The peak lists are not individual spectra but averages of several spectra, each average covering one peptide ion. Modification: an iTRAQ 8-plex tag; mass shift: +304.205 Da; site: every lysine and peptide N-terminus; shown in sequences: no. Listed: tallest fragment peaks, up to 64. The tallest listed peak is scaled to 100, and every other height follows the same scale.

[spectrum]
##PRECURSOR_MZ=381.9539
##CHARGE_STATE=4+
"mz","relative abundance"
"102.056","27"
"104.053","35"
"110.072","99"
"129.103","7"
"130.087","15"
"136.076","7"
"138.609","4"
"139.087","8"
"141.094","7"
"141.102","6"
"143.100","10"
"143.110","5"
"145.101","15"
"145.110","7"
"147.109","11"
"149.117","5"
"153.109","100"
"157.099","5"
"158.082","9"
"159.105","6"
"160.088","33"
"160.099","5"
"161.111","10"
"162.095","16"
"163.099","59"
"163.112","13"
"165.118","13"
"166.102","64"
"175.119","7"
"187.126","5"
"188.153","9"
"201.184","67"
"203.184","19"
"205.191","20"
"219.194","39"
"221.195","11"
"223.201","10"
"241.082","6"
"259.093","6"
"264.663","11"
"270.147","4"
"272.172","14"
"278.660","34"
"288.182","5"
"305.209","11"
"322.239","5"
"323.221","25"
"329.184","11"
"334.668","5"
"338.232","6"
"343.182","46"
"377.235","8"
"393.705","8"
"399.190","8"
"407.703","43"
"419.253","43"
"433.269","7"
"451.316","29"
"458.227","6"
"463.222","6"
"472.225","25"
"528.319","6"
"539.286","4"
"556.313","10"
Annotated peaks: 102.056 -> imm. E, 104.053 -> imm. M, 110.072 -> imm. H, 270.147 -> b2-NH3++, 278.660 -> b2++, 305.209 -> tag ion, 334.668 -> b3-NH3++, 343.182 -> b3++, 399.190 -> b4-NH3++, 407.703 -> b4++, 419.253 -> b1+, 451.316 -> y1+, 463.222 -> b5-H2O++, 472.225 -> b5++, 528.319 -> a2+, 539.286 -> b2-NH3+, 556.313 -> b2+
Peptide call: NHEEEMK (firm, 99%)
Formula: C50[13C]14H105N17[15N]2O21S
Calculated mass: 1523.7864 Da
Order not shown by the fragments: none

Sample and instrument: Organism(s): Escherichia coli. These are HCD spectra.